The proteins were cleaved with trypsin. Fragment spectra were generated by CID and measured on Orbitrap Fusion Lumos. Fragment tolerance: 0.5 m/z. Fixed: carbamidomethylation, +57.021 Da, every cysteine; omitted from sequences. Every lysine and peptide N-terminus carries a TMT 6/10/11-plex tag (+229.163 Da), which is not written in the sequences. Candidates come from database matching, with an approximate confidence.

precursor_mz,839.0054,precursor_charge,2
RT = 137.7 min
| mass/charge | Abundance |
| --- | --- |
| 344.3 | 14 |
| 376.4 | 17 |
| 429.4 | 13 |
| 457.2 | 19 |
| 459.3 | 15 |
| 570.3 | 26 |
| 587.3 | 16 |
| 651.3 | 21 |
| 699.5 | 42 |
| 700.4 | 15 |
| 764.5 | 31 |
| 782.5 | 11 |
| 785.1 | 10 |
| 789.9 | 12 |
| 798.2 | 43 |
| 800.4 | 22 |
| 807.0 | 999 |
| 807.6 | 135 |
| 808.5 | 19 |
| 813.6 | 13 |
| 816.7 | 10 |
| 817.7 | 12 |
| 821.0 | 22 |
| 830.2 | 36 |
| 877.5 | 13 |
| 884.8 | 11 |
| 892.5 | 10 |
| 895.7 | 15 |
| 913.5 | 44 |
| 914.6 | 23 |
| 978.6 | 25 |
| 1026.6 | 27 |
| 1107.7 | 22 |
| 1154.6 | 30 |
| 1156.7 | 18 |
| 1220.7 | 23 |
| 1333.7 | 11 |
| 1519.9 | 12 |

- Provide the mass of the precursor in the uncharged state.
  The calculation (m/z − 1.00728) × 2 returns 1675.996 Da.

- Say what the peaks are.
  651.3: y3 +QM(ox)K
764.5: y4 +L
978.6: y6 +TL
1107.7: y7 +E
1220.7: y8 +L
344.3: b1 +N
570.3: b3 +IL
699.5: b4 +E
800.4: b5 +T
913.5: b6 +L
1026.6: b7 +L
1154.6: b8 +Q
830.2: precursor-H2O²⁺
700.4: b4+i
914.6: b6+i

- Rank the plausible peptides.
  NILETLLQM(ox)K (confidence 99%)

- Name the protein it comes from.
  Small ribosomal subunit protein mS35 (MRPS35, P82673), residues 261 to 270.

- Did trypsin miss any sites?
  Zero.

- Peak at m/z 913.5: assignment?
  m/z 913.5 is labelled b6, which refers to the first 6 residues (NILETL), charge 1+.

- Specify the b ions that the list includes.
  b1, b3, b4, b5, b6, b7 and b8.